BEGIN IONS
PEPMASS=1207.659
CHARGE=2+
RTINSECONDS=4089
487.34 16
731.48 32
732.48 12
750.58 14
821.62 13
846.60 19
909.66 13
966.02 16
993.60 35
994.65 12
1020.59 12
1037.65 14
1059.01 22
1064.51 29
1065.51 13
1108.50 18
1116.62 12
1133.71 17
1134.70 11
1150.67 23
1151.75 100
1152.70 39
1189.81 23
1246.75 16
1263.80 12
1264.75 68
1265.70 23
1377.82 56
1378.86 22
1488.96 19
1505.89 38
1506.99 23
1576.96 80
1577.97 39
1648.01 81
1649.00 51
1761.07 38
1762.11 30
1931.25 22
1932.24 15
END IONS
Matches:
#1 AGAVNAGLLAAQILSAFDEDLARK [99%]
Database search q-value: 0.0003 | Protein: N5-carboxyaminoimidazole ribonucleotide mutase (purE, P12044) | Protein's organism: Bacillus subtilis | Precursor neutral mass: 2413.303 Da | Order not shown by the fragments: A1-A3, N5-A6, G7-L8, E19-D20, L21-K24
Peaks accounted for:
* 487.34 = y4+
* 731.48 = y6+
* 732.48 = y6+ isotope
* 750.58 = b9-NH3+
* 821.62 = b10-NH3+
* 846.60 = y7+
* 909.66 = b11+
* 966.02 = y18++
* 993.60 = y8+
* 994.65 = y8+ isotope
* 1020.59 = b12-NH3+
* 1037.65 = b12+
* 1059.01 = y20++
* 1064.51 = y9+
* 1065.51 = y9+ isotope
* 1108.50 = y21++
* 1133.71 = b13-NH3+
* 1134.70 = b13-NH3+ isotope
* 1150.67 = b13+
* 1151.75 = y10+
* 1152.70 = y10+ isotope
* 1246.75 = y11-H2O+ or b14-NH3+
* 1263.80 = b14+
* 1264.75 = y11+
* 1265.70 = y11+ isotope
* 1377.82 = y12+
* 1378.86 = y12+ isotope
* 1488.96 = y13-NH3+
* 1505.89 = y13+
* 1506.99 = y13+ isotope
* 1576.96 = y14+
* 1577.97 = y14+ isotope
* 1648.01 = y15+
* 1649.00 = y15+ isotope
* 1761.07 = y16+
* 1762.11 = y16+ isotope
* 1931.25 = y18+
* 1932.24 = y18+ isotope

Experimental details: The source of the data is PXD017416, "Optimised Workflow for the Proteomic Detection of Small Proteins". The sample comes from Bacillus subtilis subsp. subtilis str. 168. The sample: strain: 168 trp+; material: cells (intracellular proteins); extract: Lys-C digest; method: LTQ Orbitrap Elite, CID. Dissociation method: CID. Fragment masses are of low resolution, good to about 0.5 m/z.